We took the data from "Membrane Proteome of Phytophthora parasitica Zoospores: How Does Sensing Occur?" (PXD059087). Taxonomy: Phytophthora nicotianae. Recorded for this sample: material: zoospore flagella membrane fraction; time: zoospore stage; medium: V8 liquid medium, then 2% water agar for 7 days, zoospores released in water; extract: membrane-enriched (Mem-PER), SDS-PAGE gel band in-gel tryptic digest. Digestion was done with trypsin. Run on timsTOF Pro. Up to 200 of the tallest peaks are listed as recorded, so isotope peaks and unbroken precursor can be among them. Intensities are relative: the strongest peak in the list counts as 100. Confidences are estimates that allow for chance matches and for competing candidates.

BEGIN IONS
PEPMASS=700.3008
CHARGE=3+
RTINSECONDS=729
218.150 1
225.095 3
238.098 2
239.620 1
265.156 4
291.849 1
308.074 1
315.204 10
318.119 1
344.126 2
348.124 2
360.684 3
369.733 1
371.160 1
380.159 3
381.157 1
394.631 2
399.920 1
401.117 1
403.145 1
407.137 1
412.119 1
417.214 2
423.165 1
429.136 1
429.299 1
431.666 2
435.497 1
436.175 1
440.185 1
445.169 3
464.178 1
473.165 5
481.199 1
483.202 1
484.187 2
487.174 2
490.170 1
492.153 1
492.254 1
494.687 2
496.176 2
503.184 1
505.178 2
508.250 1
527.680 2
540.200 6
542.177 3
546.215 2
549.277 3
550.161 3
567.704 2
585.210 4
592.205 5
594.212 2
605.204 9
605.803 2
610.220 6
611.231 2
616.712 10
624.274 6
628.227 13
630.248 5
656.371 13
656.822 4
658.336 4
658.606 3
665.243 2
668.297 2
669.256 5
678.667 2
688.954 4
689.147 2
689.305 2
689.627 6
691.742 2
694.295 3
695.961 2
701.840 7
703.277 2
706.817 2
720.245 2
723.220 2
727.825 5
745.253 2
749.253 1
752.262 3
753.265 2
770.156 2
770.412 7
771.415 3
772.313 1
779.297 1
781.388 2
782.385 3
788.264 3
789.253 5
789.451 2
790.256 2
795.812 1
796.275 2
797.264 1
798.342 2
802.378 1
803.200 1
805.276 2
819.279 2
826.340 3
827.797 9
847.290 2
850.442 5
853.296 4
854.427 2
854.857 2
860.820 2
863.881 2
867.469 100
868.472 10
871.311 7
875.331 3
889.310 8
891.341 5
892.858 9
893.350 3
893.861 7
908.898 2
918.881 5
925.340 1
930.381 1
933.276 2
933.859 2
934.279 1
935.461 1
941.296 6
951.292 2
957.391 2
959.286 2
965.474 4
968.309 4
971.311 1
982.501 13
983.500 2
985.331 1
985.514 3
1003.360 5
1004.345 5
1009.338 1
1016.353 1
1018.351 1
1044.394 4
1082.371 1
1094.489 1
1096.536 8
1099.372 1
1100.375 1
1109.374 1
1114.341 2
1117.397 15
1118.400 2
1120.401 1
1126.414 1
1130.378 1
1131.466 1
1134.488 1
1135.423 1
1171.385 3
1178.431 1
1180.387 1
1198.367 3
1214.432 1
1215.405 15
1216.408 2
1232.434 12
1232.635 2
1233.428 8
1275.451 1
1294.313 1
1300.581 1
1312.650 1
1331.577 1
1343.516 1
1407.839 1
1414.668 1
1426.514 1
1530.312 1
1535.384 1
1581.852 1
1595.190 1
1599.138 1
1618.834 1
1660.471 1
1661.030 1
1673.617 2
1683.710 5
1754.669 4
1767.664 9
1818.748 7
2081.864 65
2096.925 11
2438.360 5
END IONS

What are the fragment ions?
218.15 -> y2, 308.07 -> internal-M(ox)C(cam), 315.20 -> y3, 445.17 -> internal-TNND, 481.20 -> b4, 490.17 -> internal-C(cam)TNN, 605.80 -> y11++, 610.22 -> b5-H2O, 628.23 -> b5, 656.37 -> y6, 694.30 -> p-H2O+++, 727.83 -> y13-NH3++, 770.41 -> y7, 771.42 -> y7 isotope, 788.26 -> b6, 850.44 -> y8-NH3, 867.47 -> y8, 868.47 -> y8 isotope, 871.31 -> b7-H2O, 889.31 -> b7, 908.90 -> y16-H2O++, 965.47 -> y9-NH3, 982.50 -> y9, 983.50 -> y9 isotope, 985.33 -> b8-H2O, 1003.36 -> b8, 1096.54 -> y10, 1099.37 -> b9-H2O, 1100.38 -> b9-H2O isotope, 1117.40 -> b9, 1118.40 -> b9 isotope, 1214.43 -> b10-H2O, 1215.41 -> b10-NH3, 1216.41 -> b10-NH3 isotope, 1232.43 -> b10, 1233.43 -> b10 isotope, 1426.51 -> b12-NH3, 1767.66 -> b15-NH3

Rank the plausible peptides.
TYDTM(ox)C(cam)TNNDPNNNLPAK
Confidence: near certain, 99%